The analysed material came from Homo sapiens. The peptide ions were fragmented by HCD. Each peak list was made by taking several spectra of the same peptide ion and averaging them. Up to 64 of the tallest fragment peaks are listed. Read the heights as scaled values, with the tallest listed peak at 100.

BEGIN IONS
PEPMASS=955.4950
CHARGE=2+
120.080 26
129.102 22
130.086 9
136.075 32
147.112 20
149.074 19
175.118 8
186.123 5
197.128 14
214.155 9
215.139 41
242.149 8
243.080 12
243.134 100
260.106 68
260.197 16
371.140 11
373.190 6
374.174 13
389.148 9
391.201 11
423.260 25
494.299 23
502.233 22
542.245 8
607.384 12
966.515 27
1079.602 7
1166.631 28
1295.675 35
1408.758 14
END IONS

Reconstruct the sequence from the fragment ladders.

Converting the precursor at m/z 955.4950 (2+) to neutral mass gives 1908.975 Da.

With water plus a proton (19.018) as the starting point, the y ladder from the C-terminus reads:
y1 147.112: +128.094 = K
y2 260.197: +113.085 = L/I
y3 423.260: +163.063 = Y
y4 494.299: +71.039 = A
y5 607.384: +113.085 = L/I
y? 966.515: +359.131 = unidentified residues
y? 1079.602: +113.087 = L/I
y? 1166.631: +87.029 = S
y? 1295.675: +129.044 = E
y? 1408.758: +113.083 = L/I
Interval from the last y ion to the full peptide (MH+): 501.22 = unidentified residues

From the N-terminus, the b series, with one proton (1.007) as its origin:
b2 243.134: +242.127 = a gap that could be E + L/I, or K + N
b3 374.174: +131.040 = M
b4 502.233: +128.059 = Q

Together the steps give <gap 242.127>MQLESL<gap 359.131>LAYLK, with each open stretch written as its mass. L stands for leucine or isoleucine, which have the same mass.

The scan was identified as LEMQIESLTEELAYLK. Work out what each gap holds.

The gap of 242.127 is LE, calculated 242.127.
The gap of 359.131 is TEE, calculated 359.133.
Total: 1908.975 Da calculated, 1908.975 Da from the precursor.

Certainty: high, 99%
Peak labels: b_2 (243.134) | int(MQ) (260.106) | a_2 (215.139) | y_11 (1295.675) | Imm-Y (136.075) | y_10 (1166.631) | y_8 (966.515) | y_3 (423.260) | y_4 (494.299) | b_4 (502.233) | y_1-H2O (129.102) | y_1 (147.112) | y_2 (260.197) | y_12 (1408.758) | b_3 (374.174) | y_5 (607.384) | int(EMQ-H2O) (371.140) | int(EMQ) (389.148) | y_1-NH3 (130.086) | int(QI-CO) (214.155) | int(QI) (242.149) | y_9 (1079.602) | int(MQI) (373.190)